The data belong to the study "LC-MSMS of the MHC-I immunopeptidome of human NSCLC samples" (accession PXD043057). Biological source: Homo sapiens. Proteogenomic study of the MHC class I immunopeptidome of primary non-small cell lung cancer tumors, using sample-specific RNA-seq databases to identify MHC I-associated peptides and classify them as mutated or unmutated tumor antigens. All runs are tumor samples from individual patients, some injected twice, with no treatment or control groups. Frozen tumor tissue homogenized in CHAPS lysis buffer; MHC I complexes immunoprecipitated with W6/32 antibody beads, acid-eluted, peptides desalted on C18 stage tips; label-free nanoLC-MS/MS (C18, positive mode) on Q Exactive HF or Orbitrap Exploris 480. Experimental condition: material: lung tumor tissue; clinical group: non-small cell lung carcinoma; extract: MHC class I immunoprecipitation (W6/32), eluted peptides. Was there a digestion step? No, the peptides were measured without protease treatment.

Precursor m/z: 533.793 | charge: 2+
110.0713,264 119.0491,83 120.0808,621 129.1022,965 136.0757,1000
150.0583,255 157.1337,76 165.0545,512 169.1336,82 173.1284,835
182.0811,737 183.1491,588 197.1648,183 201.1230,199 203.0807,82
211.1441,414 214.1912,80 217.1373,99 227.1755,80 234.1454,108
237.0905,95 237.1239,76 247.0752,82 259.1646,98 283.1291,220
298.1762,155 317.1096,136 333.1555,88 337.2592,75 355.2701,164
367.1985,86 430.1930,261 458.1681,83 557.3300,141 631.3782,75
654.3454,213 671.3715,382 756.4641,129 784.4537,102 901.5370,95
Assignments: [(182.0811, "y1"), (283.1291, "y2"), (355.2701, "b3"), (557.3300, "b5"), (671.3715, "b6"), (784.4537, "b7"), (337.2592, "b3-H2O"), (654.3454, "b6-NH3"), (214.1912, "a2"), (756.4641, "a7"), (317.1096, "internal-SDN"), (430.1930, "internal-ISDN"), (136.0757, "immonium Y")]
Ranked matches:
1) KIISDNLTY | near certain, 99%
Mods: none
Elemental formula: C48H79N11O16
Backbone bonds with an ion: 5 of 8
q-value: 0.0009
Protein: Nucleolar protein 58 (NOP58, Q9Y2X3)
Organism: Homo sapiens
Neutral mass: 1065.571 Da
Order not shown by the fragments: K1-I3, S4-D5